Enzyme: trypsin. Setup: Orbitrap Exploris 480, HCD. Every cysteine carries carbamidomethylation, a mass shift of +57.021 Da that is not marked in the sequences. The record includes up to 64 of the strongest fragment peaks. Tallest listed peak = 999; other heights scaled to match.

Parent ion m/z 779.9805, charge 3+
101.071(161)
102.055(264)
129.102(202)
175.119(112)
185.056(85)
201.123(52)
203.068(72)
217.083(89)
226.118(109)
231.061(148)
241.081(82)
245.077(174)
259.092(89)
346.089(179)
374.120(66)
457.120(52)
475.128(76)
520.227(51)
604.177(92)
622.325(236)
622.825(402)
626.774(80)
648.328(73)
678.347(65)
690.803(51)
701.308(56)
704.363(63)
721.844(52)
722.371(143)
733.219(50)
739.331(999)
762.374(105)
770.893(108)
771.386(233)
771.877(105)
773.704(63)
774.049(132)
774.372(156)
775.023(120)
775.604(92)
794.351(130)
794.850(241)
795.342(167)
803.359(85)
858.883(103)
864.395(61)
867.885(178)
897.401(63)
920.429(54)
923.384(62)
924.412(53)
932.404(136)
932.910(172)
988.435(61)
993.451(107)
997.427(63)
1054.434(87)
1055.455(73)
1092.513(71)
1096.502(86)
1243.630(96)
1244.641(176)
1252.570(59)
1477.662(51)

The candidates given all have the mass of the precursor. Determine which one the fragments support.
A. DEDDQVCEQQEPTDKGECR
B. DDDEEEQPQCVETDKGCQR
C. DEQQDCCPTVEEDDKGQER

B. A count of matched b and y ions gives 4 for A, 19 for B and 2 for C.

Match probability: 0.99
Assigned peaks:
  739.331 y12^2
  102.055 Imm-E
  794.850 y13-NH3^2
  346.089 b3
  867.885 y14^2
  245.077 internal DE
  932.910 y15^2 iso1
  101.071 Imm-Q
  231.061 b2
  932.404 y15^2
  794.351 y13-H2O^2
  175.119 y1
  226.118 internal QP
  993.451 y8
  858.883 y14-H2O^2
  604.177 b5
  217.083 internal TD
  259.092 internal EE
  1054.434 y17^2
  803.359 y13^2
  241.081 internal EE-H2O
  626.774 y10^2
  475.128 b4
  648.328 y5
  203.068 a2
  1092.513 y9
  374.120 internal DEE
  923.384 y15-H2O^2
  864.395 y7
  457.120 b4-H2O
  690.803 y11^2
  520.227 y4
  1477.662 y12
  733.219 b6